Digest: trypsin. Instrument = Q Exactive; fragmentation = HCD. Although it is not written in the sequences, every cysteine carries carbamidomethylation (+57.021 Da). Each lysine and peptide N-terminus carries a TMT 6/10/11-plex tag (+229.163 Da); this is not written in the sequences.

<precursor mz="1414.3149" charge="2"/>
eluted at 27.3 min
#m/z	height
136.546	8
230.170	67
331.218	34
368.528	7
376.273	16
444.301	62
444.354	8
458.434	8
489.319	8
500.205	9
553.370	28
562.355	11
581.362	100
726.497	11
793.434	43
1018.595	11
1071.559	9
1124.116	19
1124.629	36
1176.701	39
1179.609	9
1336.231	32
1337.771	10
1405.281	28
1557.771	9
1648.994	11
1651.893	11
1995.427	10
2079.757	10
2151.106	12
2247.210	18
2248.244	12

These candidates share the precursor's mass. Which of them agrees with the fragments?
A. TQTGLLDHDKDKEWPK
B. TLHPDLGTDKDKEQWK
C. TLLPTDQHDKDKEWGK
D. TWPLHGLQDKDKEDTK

The answer is B.

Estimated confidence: very strong
Matched peaks:
230.170: whole tag
331.218: b1
376.273: y1
444.301: b2
553.370: a3
562.355: y2
581.362: b3
793.434: b5
1124.116: y13++
1124.629: b14-H2O++
1176.701: y5
1179.609: b9
1405.281: parent-H2O++
1648.994: y7
1651.893: b11
2247.210: y13
2248.244: b14-H2O